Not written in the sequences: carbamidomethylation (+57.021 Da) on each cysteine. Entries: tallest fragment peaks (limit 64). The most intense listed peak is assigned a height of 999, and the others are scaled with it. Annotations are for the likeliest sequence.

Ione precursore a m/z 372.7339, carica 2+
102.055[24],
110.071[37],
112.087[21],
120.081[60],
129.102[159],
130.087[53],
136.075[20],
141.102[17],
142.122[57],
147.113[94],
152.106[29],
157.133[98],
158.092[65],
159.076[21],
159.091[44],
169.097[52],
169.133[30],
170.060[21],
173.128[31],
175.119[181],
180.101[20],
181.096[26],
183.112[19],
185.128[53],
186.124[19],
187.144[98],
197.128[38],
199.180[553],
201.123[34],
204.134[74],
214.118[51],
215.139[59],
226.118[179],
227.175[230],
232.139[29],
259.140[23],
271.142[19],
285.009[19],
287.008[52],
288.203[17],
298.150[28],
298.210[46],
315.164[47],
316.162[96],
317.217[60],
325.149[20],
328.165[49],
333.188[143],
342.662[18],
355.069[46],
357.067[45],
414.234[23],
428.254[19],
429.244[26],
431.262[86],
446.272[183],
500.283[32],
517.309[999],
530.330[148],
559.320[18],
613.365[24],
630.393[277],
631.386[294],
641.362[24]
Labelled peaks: 147.11 [y1], 204.13 [y2], 317.22 [y3], 431.26 [y4], 530.33 [y5], 215.14 [b2], 428.25 [b4], 129.10 [y1-H2O], 130.09 [y1-NH3], 186.12 [y2-H2O], 414.23 [y4-NH3], 613.37 [y6-H2O], 197.13 [b2-H2O], 187.14 [a2]
Peptide matches:
* LTVNLGK (very high, 98%)
Mods: none
Backbone bonds with an ion: 5 of 6
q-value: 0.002
Observed mass: 743.453 Da

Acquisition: Organism(s): Mus musculus. Enzyme: trypsin.